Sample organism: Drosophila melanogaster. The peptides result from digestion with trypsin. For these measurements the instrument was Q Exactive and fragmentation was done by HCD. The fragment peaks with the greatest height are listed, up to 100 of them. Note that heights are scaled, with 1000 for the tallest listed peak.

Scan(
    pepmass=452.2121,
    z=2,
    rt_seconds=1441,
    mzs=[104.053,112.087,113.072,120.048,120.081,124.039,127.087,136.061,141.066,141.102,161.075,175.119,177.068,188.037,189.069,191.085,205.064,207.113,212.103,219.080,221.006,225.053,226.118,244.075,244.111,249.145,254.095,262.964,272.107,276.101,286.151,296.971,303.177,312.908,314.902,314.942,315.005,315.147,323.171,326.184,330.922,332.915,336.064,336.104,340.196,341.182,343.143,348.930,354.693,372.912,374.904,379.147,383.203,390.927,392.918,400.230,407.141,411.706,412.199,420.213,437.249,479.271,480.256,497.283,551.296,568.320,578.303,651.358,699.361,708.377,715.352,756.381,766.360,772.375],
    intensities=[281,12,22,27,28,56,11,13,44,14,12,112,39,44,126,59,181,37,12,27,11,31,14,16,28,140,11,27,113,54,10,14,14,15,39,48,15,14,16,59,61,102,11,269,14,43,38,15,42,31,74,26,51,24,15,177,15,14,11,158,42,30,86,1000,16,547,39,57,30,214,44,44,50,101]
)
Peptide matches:
* M[Oxidation]GMAPPQR	75%
* MGM[Oxidation]APPQR	25%
Positional isomers that this scan does not fully resolve.
From protein: Factor interacting with poly(A) polymerase 1 (Fip1, Q9VN31)
Location: 495-502
Neutral mass: 902.410 Da
Interpreted peaks for the leading candidate:
m/z 175.119: y1
m/z 303.177: y2
m/z 400.230: y3
m/z 497.283: y4
m/z 249.145: y4(2+)
m/z 568.320: y5
m/z 699.361: y6
m/z 756.381: y7
m/z 205.064: b2
m/z 336.104: b3
m/z 407.141: b4
m/z 286.151: y2-NH3
m/z 383.203: y3-NH3
m/z 479.271: y4-H2O
m/z 480.256: y4-NH3
m/z 551.296: y5-NH3
m/z 141.066: b2-CH4SO
m/z 272.107: b3-CH4SO
m/z 343.143: b4-CH4SO
m/z 120.048: a1
m/z 177.068: a2
m/z 379.147: a4
m/z 420.213: precursor-CH4SO(2+)
m/z 161.075: int. GM-CO
m/z 189.069: int. GM
m/z 226.118: int. PQ
m/z 323.171: int. PPQ
m/z 104.053: imm(M)
m/z 112.087: imm(R-NH3)